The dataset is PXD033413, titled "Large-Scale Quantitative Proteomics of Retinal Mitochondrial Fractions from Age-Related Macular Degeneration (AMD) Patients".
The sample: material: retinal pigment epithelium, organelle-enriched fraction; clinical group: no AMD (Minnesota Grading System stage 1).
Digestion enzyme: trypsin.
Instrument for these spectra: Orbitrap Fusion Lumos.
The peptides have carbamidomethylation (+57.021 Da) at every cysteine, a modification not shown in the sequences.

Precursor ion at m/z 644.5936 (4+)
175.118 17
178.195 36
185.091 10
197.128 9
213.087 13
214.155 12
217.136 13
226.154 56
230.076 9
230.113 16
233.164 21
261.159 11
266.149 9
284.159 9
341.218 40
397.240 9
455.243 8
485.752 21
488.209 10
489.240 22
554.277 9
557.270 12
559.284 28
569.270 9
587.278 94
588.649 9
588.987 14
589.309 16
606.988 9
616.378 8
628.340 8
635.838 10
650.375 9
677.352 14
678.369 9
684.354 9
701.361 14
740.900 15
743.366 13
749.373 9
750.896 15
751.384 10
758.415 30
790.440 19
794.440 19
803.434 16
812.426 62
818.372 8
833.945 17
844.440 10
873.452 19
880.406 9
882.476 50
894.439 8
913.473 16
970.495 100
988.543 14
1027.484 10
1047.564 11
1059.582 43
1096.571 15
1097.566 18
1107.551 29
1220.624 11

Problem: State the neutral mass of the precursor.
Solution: Using (m/z − 1.00728) × 4, the mass is 2574.345 Da.

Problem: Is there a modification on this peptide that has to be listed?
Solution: No, nothing to report.

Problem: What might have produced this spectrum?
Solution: ERDSVPKPSVLFLHPDLGVGGAER
Certainty: 99%

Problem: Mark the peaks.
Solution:
175.118 → y(1)
185.091 → int. PS
197.128 → int. VP
213.087 → int. PD
226.154 → int. PK
233.164 → int. LF-28
261.159 → int. LF
266.149 → int. SVP-18
284.159 → int. SVP
455.243 → b(8)^2
485.752 → y(10)^2
488.209 → b(4)
489.240 → y(5)
554.277 → y(11)^2
559.284 → a(5)
569.270 → b(5)-18
587.278 → b(5)
588.649 → y(17)^3
588.987 → y(17)^3 M+1
678.369 → b(12)^2
684.354 → y(13)^2
740.900 → y(14)^2
758.415 → y(8)
790.440 → y(15)^2
794.440 → b(14)-18^2
803.434 → b(14)^2
812.426 → b(7)
833.945 → y(16)^2
873.452 → y(9)
882.476 → y(17)^2
970.495 → y(10)
1107.551 → y(11)
1220.624 → y(12)

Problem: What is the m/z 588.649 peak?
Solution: The peak at m/z 588.649 comes from y(17)^3, that is, the last 17 residues (PSVLFLHPDLGVGGAER), charge 3+.

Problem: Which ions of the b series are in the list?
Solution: b4, b5, b7, b8, b12 and b14.